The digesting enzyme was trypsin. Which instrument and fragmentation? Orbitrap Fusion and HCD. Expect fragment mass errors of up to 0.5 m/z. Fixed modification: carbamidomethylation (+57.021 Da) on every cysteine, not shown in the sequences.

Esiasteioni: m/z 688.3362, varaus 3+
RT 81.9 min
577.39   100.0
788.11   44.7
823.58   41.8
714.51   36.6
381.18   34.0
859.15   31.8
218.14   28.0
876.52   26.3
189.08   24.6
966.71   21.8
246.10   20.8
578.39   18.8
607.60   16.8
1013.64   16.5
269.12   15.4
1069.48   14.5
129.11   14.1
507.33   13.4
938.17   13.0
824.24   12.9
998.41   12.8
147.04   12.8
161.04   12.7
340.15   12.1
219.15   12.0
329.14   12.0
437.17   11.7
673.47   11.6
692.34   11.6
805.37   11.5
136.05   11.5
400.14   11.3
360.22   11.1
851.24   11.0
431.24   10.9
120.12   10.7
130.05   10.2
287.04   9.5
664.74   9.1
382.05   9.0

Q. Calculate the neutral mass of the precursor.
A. 2061.987 Da, where the mass equals 3 times (m/z − 1.00728).

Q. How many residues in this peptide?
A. The peptide is 20 residues long.

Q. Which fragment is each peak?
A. 147.04 -> y1 +K, 218.14 -> y2 +A, 381.18 -> y3 +Y, 577.39 -> y5 +PV, 692.34 -> y6 +D, 805.37 -> y7 +L, 876.52 -> y8 +A, 1013.64 -> y9 +H, 507.33 -> y9++, 607.60 -> y11++ +AE, 664.74 -> y12++ +D, 714.51 -> y13++ +V, 788.11 -> y14++ +F, 823.58 -> y15++ +A, 859.15 -> y16++ +A, 938.17 -> y18++ +GT, 966.71 -> y19++ +G, 189.08 -> b2 +MG, 246.10 -> b3 +G, 129.11 -> y1-H2O, 329.14 -> b4-H2O, 400.14 -> b5-H2O, 161.04 -> a2, 120.12 -> immonium F, 136.05 -> immonium Y, 382.05 -> y3 13C, 578.39 -> y5 13C

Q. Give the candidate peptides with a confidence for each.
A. MGGTAAFVDAEHALDPVYAK
Certainty: near certain

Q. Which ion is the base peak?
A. m/z 577.39 is assigned as y5, that is, the last 5 residues (PVYAK), charge 1+.

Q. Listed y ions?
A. y1, y2, y3, y5, y6, y7, y8, y9, y11, y12, y13, y14, y15, y16, y18 and y19.

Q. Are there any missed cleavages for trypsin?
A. Missed cleavages: none.

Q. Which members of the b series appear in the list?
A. b2 and b3.